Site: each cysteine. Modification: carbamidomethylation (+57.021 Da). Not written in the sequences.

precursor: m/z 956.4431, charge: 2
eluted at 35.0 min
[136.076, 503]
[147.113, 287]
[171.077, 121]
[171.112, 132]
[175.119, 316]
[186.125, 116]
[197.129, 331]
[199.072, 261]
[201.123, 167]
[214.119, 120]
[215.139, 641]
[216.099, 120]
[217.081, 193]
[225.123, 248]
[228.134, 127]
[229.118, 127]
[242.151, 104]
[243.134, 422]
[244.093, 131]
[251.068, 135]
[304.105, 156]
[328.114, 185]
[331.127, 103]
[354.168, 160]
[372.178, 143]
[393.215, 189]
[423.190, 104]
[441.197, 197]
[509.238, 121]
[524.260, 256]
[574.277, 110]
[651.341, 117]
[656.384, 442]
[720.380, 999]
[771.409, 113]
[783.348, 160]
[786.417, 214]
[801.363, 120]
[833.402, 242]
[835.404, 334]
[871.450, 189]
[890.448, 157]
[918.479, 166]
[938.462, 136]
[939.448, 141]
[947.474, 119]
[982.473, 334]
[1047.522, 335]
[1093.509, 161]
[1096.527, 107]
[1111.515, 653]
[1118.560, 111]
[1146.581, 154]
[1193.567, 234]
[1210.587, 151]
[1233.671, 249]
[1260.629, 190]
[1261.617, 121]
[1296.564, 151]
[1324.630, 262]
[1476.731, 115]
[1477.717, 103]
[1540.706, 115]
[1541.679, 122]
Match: EIESENVEFDPVMM[+15.9949]VK (prob. 95%)
Modifications: oxidation on M14 | Chemical formula: C82H130N18O30S2 | Calculated monoisotopic mass: 1910.8642 Da | Bond coverage: 11 of 15 | Neutral mass: 1910.872 Da | Order not fixed by the main ion series: E1-I2, S4-E5, P11-V12, M14-V15
Fragment annotation: 147.11 = y1, 186.13 = int NV-CO, 197.13 = int PV, 199.07 = int ES-H2O, 201.12 = int VE-CO, 214.12 = int NV, 215.14 = a2, 216.10 = int EN-CO, 217.08 = int ES, 225.12 = b2-H2O, 229.12 = int VE, 243.13 = b2, 244.09 = int EN, 331.13 = int SEN, 354.17 = b3-H2O, 372.18 = b3, 393.22 = y3, 441.20 = b4-H2O, 524.26 = y4, 574.28 = int PVMM[+15.9949]V, 656.38 = y6-CH4SO, 720.38 = y6, 771.41 = y7-CH4SO, 783.35 = b7-H2O, 801.36 = b7, 835.40 = y7, 918.48 = y8-CH4SO, 982.47 = y8, 1047.52 = y9-CH4SO, 1093.51 = y9-H2O, 1111.52 = y9, 1146.58 = y10-CH4SO, 1193.57 = y10-NH3, 1210.59 = y10, 1260.63 = y11-CH4SO, 1324.63 = y11, 1540.71 = y13

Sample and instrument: The specimen is from Pocillopora acuta. Experimental condition: material: whole larvae (pool of 10); time: planula larva. Proteins were proteolysed with trypsin. Acquisition details: instrument Q Exactive HF, fragmentation HCD.